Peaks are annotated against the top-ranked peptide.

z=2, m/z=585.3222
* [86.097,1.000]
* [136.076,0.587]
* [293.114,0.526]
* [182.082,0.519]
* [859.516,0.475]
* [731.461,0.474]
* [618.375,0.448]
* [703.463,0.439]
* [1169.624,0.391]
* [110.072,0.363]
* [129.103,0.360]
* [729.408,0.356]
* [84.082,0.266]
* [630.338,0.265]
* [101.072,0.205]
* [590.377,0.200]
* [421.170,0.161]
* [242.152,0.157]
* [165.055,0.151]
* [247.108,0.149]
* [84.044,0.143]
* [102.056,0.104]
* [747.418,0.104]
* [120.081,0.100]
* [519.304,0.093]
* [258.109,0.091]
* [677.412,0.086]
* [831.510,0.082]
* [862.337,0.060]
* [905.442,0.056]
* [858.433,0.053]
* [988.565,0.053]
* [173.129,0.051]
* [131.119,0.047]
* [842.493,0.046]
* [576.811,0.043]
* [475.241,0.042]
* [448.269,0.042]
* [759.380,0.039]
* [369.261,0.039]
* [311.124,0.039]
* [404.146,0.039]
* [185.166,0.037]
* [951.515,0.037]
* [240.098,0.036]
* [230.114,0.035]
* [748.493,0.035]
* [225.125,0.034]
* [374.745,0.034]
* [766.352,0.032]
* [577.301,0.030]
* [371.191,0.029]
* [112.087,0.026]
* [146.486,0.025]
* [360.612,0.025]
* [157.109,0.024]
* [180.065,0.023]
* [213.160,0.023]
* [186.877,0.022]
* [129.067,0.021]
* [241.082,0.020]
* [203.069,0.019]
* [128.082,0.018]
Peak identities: 86.097 [immonium L/I], 136.076 [immonium Y], 293.114 [y2-H2O], 182.082 [y1], 859.516 [b7], 731.461 [b6], 618.375 [b5], 703.463 [a6], 84.082 [immonium K-NH3], 101.072 [immonium Q], 590.377 [a5], 421.170 [y3-H2O], 242.152 [int. LQ], 84.044 [immonium E-H2O], 102.056 [immonium E], 519.304 [b4], 258.109 [int. QE], 988.565 [b8], 842.493 [b7-NH3], 576.811 [precursor-NH3++], 448.269 [b3], 311.124 [y2], 185.166 [int. VL-CO], 240.098 [int. QE-H2O], 230.114 [int. QE-CO], 371.191 [int. LQE], 112.087 [immonium R-NH3], 213.160 [int. VL]
Top hit: RYKAVLQEY
Confidence: 99%
Mods: none
Elemental formula: C54H84N14O15
Theoretical neutral mass: 1168.6241 Da
Matched intensity: 66%
Backbone bonds with an ion: 6 of 8
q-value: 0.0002
Source protein: E3 ubiquitin-protein ligase TRIM32 (TRIM32, Q13049)
Protein positions: 180-188
Species: Homo sapiens
Observed mass: 1168.630 Da
Stretches of unproven order: R1-K3

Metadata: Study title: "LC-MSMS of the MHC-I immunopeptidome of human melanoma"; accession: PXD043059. Sample species: Homo sapiens. Recorded for this sample: extract: MHC class I immunoprecipitated peptides. Protease treatment was omitted before the peptides were measured. These spectra were measured on orbitrap.